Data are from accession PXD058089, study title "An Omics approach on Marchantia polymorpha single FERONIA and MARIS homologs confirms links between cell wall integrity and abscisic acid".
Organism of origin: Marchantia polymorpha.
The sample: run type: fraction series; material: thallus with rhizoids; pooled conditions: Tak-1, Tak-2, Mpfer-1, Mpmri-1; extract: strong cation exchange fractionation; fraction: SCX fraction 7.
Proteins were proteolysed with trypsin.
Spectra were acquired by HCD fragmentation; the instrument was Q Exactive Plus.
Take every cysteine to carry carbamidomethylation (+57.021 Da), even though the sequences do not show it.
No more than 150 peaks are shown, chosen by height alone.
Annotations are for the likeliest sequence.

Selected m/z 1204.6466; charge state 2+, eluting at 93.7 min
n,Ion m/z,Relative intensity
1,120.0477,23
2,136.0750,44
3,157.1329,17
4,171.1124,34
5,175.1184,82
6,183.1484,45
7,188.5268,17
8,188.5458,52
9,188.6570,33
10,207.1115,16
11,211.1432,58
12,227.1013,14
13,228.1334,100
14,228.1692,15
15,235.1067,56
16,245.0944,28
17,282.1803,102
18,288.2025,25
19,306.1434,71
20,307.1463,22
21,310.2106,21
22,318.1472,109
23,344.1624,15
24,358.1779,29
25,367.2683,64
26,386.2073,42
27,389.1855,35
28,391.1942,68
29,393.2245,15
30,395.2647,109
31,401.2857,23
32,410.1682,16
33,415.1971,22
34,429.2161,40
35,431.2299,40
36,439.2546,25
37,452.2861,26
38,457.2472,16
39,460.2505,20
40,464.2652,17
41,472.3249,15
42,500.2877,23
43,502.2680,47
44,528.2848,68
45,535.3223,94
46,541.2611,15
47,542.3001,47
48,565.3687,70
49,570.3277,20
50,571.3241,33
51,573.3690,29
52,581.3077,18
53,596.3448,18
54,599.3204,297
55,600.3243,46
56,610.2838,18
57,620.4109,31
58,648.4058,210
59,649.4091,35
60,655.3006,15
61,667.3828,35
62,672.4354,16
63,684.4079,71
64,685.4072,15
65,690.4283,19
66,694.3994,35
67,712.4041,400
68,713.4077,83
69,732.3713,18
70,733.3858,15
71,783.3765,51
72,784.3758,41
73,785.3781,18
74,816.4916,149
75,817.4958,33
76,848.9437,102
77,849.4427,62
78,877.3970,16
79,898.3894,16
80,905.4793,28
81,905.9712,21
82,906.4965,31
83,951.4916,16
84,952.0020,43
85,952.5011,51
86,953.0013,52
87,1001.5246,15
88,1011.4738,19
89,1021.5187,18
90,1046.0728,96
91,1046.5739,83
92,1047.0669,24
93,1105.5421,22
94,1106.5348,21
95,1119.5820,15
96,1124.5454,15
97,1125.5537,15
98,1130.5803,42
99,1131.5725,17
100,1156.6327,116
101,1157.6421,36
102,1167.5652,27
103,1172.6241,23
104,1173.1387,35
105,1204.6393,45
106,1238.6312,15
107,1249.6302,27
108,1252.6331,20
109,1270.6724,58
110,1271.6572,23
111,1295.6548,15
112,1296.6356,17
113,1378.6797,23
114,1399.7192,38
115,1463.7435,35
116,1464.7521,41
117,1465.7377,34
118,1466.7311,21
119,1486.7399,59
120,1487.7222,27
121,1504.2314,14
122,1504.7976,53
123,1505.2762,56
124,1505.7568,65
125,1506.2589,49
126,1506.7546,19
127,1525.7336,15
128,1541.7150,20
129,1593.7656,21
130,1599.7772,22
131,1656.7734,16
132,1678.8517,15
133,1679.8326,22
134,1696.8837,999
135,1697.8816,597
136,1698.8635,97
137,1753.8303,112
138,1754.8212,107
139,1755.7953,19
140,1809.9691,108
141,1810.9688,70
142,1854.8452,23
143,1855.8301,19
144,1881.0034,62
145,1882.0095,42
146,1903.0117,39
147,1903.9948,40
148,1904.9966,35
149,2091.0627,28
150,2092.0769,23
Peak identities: 175.1184 y1, 288.2025 y2, 401.2857 y3, 472.3249 y4, 573.3690 y5, 672.4354 y6, 816.4916 y8, 1156.6327 y11, 1270.6724 y12, 1399.7192 y13, 1486.7399 y14, 1696.8837 y16, 848.9437 y16^2+, 1809.9691 y17, 905.4793 y17^2+, 1881.0034 y18, 1046.0728 y20^2+, 1119.5820 y21^2+, 171.1124 b2, 318.1472 b3, 415.1971 b4, 528.2848 b5, 599.3204 b6, 712.4041 b7, 535.3223 b6-CH4SO, 581.3077 b6-H2O, 648.4058 b7-CH4SO, 694.3994 b7-H2O, 500.2877 a5, 571.3241 a6, 684.4079 a7, 1204.6393 prec^2+, 183.1484 internal PL-CO, 211.1432 internal PL, 245.0944 internal M(+15.99)P, 282.1803 internal PLA, 358.1779 internal LM(+15.99)P, 395.2647 internal PLAI, 429.2161 internal M(+15.99)PLA, 541.2611 internal PLSEN, 600.3243 b6 13C, 649.4091 b7-CH4SO 13C, 685.4072 a7 13C, 713.4077 b7 13C, 817.4958 y8 13C, 849.4427 y16^2+ 13C, 1046.5739 y20^2+ 13C, 1047.0669 y20^2+ 13C2, 1157.6421 y11 13C, 1697.8816 y16 13C, 1810.9688 y17 13C, 1882.0095 y18 13C
Ranked matches:
  GLM(+15.99)PLAIPLSENPQDGSVTALLR (prob. 0.99)
Molecular formula: C105H178N28O34S | Error: +0.2 ppm | Precursor neutral mass: 2407.279 Da | Residues the ladder does not order: G1-L2, P8-L9, P13-D15, G16-S17